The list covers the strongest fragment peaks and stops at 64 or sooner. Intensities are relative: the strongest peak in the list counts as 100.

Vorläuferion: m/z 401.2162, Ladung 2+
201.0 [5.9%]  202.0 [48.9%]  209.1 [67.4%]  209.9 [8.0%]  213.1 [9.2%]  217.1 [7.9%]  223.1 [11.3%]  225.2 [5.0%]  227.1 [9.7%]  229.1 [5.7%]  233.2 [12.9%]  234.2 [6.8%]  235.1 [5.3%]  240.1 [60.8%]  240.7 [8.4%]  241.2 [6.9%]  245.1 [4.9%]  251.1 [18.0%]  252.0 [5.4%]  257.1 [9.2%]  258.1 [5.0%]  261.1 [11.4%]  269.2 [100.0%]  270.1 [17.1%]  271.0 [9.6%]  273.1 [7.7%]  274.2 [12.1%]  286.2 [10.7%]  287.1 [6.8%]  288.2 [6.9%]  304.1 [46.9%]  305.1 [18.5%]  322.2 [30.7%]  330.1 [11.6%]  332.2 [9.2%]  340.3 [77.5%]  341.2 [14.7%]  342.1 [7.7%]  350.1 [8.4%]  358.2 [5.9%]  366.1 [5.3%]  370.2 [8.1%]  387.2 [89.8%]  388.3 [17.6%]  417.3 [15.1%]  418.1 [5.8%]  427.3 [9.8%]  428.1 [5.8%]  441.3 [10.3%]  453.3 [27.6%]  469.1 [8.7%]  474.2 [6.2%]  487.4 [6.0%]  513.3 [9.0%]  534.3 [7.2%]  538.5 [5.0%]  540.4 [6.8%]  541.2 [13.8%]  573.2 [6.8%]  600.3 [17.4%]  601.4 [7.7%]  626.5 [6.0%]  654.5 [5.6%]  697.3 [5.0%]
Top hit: SNFLAHL
Reliability: highly likely
PTMs: none
Formula: C37H56N10O10
Precursor error: -0.3 ppm
Explained intensity: 32%
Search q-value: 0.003
Neutral mass: 800.418 Da
Cleavage: one end was not made by the enzyme
Annotation: y2 (269.2); y3 (340.3); y4 (453.3); y5 (600.3); b2 (202.0); y2-H2O (251.1); y3-H2O (322.2); b3-NH3 (332.2); y5 M+1 (601.4)

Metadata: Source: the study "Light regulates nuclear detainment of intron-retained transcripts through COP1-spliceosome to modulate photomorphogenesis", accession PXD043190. Biological source: Arabidopsis thaliana. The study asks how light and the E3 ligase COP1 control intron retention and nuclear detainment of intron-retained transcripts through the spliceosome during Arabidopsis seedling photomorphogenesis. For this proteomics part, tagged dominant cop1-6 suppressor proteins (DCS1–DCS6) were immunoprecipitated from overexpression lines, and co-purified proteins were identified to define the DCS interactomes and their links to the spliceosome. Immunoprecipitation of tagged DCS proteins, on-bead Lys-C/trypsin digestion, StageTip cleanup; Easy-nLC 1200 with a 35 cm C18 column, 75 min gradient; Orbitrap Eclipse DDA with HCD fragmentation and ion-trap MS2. Conditions of this sample: genotype: DCS5 overexpression (YFP tag); treatment: immunoprecipitation bait DCS5 (YFP tag). Enzyme used for proteolysis: trypsin. The method of fragmentation was HCD. Fragment masses are of low resolution, good to about 0.5 m/z.